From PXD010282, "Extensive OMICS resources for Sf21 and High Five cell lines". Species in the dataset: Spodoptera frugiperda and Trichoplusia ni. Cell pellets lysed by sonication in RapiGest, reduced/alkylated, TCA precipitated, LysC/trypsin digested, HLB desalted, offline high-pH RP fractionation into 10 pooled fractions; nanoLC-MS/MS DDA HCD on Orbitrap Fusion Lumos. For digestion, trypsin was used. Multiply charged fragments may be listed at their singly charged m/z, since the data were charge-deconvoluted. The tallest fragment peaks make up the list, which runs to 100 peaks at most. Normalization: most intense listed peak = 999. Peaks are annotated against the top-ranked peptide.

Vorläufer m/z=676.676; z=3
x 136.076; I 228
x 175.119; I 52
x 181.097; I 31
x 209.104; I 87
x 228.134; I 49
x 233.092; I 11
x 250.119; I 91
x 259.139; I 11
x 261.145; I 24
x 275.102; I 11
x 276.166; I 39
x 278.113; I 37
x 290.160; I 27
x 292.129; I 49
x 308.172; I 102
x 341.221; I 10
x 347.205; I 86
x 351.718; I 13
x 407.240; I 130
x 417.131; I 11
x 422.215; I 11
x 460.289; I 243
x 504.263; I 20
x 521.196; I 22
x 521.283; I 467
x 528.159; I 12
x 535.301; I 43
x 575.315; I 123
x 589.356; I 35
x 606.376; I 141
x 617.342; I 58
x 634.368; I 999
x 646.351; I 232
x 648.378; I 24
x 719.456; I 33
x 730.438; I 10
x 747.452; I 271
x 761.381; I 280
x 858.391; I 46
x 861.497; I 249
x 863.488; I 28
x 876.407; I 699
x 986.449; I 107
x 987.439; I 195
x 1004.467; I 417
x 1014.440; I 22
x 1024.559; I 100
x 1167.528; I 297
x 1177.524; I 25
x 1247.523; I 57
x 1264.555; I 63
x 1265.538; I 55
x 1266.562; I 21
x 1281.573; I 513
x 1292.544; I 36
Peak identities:
- 136.08: imm. Y
- 175.12: y1+
- 209.10: b2+
- 228.13: int. NL
- 250.12: int. NY-CO
- 259.14: y2-NH3+
- 261.15: b5++
- 276.17: y2+
- 278.11: int. NY
- 290.16: b3-H2O+
- 292.13: int. YQ
- 308.17: b3+
- 341.22: int. NLI
- 347.21: y3+
- 407.24: b4+
- 460.29: y4+
- 521.20: int. NYQD
- 521.28: b5+
- 575.32: y5+
- 606.38: a6+
- 617.34: b6-NH3+
- 634.37: b6+
- 646.35: y6+
- 719.46: a7+
- 747.45: b7+
- 761.38: y7+
- 858.39: y8-H2O+
- 861.50: b8+
- 876.41: y8+
- 986.45: y9-H2O+
- 987.44: y9-NH3+
- 1004.47: y9+
- 1024.56: b9+
- 1167.53: y10+
- 1264.56: y11-NH3+
- 1281.57: y11+
Possible identities:
#1 HAVVNLINYQDDADLATR, 0.99
Molecular formula: C87H138N26O30 | Monoisotopic mass: 2027.0072 Da | Explained intensity: 93% | Observed mass: 2027.006 Da | Order not fixed by the main ion series: H1-A2